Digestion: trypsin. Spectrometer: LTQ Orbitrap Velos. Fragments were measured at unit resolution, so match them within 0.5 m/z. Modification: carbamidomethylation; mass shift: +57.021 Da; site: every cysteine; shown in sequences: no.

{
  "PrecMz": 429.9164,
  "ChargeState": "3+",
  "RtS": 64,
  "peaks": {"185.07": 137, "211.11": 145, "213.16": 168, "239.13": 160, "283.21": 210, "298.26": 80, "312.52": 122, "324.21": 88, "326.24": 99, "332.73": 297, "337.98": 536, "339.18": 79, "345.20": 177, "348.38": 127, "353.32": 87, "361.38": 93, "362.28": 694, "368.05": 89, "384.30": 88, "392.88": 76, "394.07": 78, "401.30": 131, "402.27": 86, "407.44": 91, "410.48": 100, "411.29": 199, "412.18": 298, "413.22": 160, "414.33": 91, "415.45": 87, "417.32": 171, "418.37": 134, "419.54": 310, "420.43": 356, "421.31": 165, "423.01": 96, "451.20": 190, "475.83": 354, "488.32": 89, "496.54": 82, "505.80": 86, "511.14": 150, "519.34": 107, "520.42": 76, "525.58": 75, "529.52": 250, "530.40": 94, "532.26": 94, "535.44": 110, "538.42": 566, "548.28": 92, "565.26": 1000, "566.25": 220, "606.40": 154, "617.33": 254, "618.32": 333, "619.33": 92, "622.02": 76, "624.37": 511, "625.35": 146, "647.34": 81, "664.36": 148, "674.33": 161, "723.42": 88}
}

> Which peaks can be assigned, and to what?
y4 at 565.26, b8^2 at 362.28, y10^2 at 538.42, y2 at 337.98, b7 at 624.37, b10^2 at 475.83, b9^2 at 419.54, y4 iso1 at 566.25, y3 at 451.20, b2 at 213.16, y5 at 664.36, b7 iso1 at 625.35, a2 at 185.07, y4-17 or b11-18^2 at 548.28, b8 at 723.42, y5-17 at 647.34

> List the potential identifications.
1. VLSGPGLVNLYR (prob. 0.99)

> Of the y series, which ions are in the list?
y2, y3, y4, y5 and y10.